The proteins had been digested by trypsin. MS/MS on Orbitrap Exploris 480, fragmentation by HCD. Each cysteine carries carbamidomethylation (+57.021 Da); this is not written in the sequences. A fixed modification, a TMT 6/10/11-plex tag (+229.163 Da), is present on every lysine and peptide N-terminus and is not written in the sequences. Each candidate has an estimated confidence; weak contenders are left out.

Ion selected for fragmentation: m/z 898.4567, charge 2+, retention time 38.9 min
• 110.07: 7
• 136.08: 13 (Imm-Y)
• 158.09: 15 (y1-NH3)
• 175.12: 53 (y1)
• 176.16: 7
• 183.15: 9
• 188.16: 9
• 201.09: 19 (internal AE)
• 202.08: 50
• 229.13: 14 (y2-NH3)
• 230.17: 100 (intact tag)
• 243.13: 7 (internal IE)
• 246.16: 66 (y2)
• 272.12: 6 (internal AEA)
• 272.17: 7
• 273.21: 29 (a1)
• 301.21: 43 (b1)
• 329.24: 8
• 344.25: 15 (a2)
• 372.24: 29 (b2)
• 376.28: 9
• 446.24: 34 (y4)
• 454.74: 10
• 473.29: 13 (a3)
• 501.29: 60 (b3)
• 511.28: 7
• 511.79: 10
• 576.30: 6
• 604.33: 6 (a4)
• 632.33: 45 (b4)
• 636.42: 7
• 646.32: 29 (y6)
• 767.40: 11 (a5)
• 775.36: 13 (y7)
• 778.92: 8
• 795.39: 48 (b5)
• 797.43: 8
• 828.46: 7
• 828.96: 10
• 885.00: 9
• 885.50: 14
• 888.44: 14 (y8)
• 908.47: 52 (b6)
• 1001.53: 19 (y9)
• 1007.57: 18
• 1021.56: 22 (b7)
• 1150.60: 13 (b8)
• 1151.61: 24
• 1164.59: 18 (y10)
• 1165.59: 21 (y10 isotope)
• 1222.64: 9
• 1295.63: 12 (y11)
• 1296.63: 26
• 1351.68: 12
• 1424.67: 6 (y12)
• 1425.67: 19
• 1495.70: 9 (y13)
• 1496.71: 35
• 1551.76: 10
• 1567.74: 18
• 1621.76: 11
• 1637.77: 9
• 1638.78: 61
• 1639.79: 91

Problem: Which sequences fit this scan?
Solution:
- AAEMYLIEAEAEAR - almost certain

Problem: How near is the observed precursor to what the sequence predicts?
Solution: The theoretical value, m/z 898.4585, yields a relative error of -2.0 ppm.

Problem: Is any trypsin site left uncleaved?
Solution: None were missed.

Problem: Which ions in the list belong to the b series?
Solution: b1, b2, b3, b4, b5, b6, b7 and b8.

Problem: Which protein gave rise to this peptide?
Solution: RagB/SusD family nutrient uptake outer membrane protein (EG352_16800, A0AAD1DWK8, Chryseobacterium indologenes), residues 358 to 371 (other genes whose proteins hold it: 1).